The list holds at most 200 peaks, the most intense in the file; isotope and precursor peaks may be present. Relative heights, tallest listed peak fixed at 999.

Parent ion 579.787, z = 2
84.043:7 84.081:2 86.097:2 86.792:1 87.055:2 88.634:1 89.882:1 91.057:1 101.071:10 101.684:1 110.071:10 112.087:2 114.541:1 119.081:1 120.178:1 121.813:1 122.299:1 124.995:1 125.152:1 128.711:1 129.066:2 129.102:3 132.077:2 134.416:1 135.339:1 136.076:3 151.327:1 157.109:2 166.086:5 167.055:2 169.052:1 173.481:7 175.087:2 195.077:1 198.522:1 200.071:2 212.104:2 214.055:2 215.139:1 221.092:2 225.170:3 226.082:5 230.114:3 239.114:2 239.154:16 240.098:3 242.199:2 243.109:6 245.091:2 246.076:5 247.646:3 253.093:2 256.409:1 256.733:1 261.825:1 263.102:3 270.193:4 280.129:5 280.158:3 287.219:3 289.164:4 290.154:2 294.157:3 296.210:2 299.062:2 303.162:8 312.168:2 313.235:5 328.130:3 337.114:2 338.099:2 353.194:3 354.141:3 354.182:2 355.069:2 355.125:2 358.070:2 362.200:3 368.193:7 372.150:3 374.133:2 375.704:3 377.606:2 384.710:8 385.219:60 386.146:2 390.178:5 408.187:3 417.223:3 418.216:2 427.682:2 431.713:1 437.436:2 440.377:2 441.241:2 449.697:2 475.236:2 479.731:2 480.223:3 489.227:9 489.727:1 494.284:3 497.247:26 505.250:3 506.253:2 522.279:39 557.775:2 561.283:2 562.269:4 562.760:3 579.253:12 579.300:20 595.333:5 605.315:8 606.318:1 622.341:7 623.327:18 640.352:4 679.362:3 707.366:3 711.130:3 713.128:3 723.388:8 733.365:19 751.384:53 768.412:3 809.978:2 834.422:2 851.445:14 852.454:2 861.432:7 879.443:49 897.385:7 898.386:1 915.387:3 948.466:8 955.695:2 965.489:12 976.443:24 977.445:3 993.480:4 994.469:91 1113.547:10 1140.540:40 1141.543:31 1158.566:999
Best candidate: RLDHTQQNF
How sure: 99%
Share of listed intensity explained: 73%
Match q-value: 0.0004
Protein: Transcriptional repressor RHIT (ZNF205, O95201)
Residues: 140-148
Residues whose order the peaks leave open: R1-L2
Explained peaks: 86.10 -> imm(L/I); 87.06 -> imm(N); 101.07 -> imm(Q); 110.07 -> imm(H); 112.09 -> imm(R-17); 166.09 -> y1; 242.20 -> a2; 263.10 -> y2-17; 270.19 -> b2; 280.13 -> y2; 303.16 -> b5-18^2; 312.17 -> b5^2; 354.14 -> int. DHT; 368.19 -> b3-17; 385.22 -> b3; 390.18 -> y3-18; 408.19 -> y3; 431.71 -> b7-17^2; 494.28 -> a4; 497.25 -> b8^2; 505.25 -> b4-17; 506.25 -> b4-17+i; 522.28 -> b4; 595.33 -> a5; 605.32 -> b5-18; 606.32 -> b5-18+i; 623.33 -> b5; 723.39 -> a6; 751.38 -> b6; 851.45 -> a7; 852.45 -> a7+i; 861.43 -> b7-18; 879.44 -> b7; 965.49 -> a8; 993.48 -> b8; 1158.57 -> p

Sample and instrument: Sample source (organism): Homo sapiens. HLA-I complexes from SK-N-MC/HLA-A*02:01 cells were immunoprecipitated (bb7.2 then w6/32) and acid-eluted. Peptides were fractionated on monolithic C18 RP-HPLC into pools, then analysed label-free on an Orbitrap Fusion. Experimental condition: run type: fraction series; strain: SK-N-MC expressing HLA-A*02:01; material: cells; health: Ewing sarcoma; treatment: untreated; extract: HLA class I peptides (bb7.2 immunoprecipitation); fraction: 2. No protease digestion was performed before the peptides were measured. Spectrometer: Orbitrap Fusion.